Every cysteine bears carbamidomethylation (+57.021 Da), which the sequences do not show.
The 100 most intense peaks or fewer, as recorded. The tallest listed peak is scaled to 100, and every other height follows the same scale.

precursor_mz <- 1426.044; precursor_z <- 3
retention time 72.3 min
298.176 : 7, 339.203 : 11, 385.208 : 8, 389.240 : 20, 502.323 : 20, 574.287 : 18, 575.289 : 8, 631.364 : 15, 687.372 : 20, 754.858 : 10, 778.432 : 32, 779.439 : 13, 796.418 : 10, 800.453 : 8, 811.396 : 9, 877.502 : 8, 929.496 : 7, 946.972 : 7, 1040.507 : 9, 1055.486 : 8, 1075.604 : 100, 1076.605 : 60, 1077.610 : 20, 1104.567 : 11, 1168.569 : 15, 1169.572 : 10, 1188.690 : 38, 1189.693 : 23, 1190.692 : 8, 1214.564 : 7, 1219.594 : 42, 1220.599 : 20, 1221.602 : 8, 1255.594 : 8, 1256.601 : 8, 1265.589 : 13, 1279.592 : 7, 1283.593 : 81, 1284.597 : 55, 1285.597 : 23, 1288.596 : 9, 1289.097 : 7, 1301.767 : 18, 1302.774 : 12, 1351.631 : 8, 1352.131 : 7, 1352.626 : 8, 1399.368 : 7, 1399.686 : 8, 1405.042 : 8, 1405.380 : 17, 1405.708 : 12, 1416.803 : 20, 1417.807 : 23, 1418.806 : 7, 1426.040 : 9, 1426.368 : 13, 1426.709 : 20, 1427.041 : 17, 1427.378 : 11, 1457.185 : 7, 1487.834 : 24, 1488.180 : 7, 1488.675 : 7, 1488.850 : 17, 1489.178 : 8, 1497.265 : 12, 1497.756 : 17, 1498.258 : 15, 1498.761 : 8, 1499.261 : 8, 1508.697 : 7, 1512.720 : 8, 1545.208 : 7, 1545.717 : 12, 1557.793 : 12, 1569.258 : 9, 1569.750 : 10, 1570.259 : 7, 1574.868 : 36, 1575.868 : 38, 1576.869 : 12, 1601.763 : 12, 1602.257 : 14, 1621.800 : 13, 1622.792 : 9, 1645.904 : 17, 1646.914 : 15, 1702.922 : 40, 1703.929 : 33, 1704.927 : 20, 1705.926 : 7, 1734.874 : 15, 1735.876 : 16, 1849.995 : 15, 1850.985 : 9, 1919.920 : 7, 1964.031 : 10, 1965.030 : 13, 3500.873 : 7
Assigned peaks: y(3) +LEK at 389.24 | y(4) +I at 502.32 | y(5) +E at 631.36 | y(6) +F at 778.43 | y(7) +V at 877.50 | y(9) +PT at 1075.60 | y(10) +L at 1188.69 | y(11) +I at 1301.77 | y(12) +D at 1416.80 | y(13) +A at 1487.83 | y(14) +S at 1574.87 | y(15) +A at 1645.90 | y(16) +G at 1702.92 | y(17) +F at 1850.00 | y(18) +N at 1964.03 | y(29)++ at 1497.27 | b(4) at 385.21 | b(9) at 1055.49 | b(10) +L at 1168.57 | b(11) +D at 1283.59 | b(14) +PGA at 1508.70 | b(14)++ at 754.86 | b(15) +L at 1621.80 | b(15)++ at 811.40 | b(16) +L at 1734.87 | b(18)++ +GT at 946.97 | b(26)++ at 1351.63 | b(10)-CH4SO at 1104.57 | b(11)-CH4SO at 1219.59 | b(11)-H2O at 1265.59 | b(15)-CH4SO at 1557.79 | a(11) at 1255.59 | precursor+++ at 1426.04 | internal-PTV at 298.18 | internal-PGAL at 339.20 | internal-PTVFE at 574.29 | internal-PTVFEI at 687.37 | internal-PTVFE isotope at 575.29 | y(6) isotope at 779.44 | y(9) isotope at 1076.61 | y(9) 2nd isotope at 1077.61 | b(10) isotope at 1169.57 | y(10) isotope at 1189.69 | y(10) 2nd isotope at 1190.69 | b(11)-CH4SO isotope at 1220.60 | b(11)-CH4SO 2nd isotope at 1221.60 | a(11) isotope at 1256.60 | b(11) isotope at 1284.60 | b(11) 2nd isotope at 1285.60 | y(11) isotope at 1302.77 | b(26)++ isotope at 1352.13 | b(26)++ 2nd isotope at 1352.63 | y(12) isotope at 1417.81 | y(12) 2nd isotope at 1418.81 | precursor+++ isotope at 1426.37 | precursor+++ 2nd isotope at 1426.71 | precursor+++ 3rd isotope at 1427.04 | y(13) isotope at 1488.85 | y(29)++ isotope at 1497.76 | y(29)++ 2nd isotope at 1498.26 | y(29)++ 3rd isotope at 1498.76 | y(14) isotope at 1575.87 | y(14) 2nd isotope at 1576.87 | b(15) isotope at 1622.79 | y(15) isotope at 1646.91 | y(16) isotope at 1703.93 | y(16) 2nd isotope at 1704.93 | y(16) 3rd isotope at 1705.93 | b(16) isotope at 1735.88 | y(17) isotope at 1850.99 | y(18) isotope at 1965.03
Peptide call: VGIDKM[Oxidation]EEHLDPGALLGTADSM[Oxidation]NFGASADILPTVFEILEK (99%)
PTMs: oxidation on M6 and oxidation on M22
Share of listed intensity explained: 84%
Protein: 5,10-methenyltetrahydromethanopterin hydrogenase (hmd, O27211)
Location: 302-341
Protein's organism: Methanothermobacter thermautotrophicus
Order taken from the database: V1-D4, K5-H9, P12-A14, G17-T18, A19-M22, P32-T33, L38-K40

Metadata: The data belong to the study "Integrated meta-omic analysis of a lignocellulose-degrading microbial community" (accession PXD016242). Sample conditions: organism: SEM1b microbial consortium (Ruminiclostridium thermocellum, Coprothermobacter proteolyticus, Methanothermobacter thermautotrophicus and others); material: cells from culture; medium: spruce cellulose medium; time: 23 h. Protease used: trypsin. MS/MS on Q Exactive, fragmentation by HCD.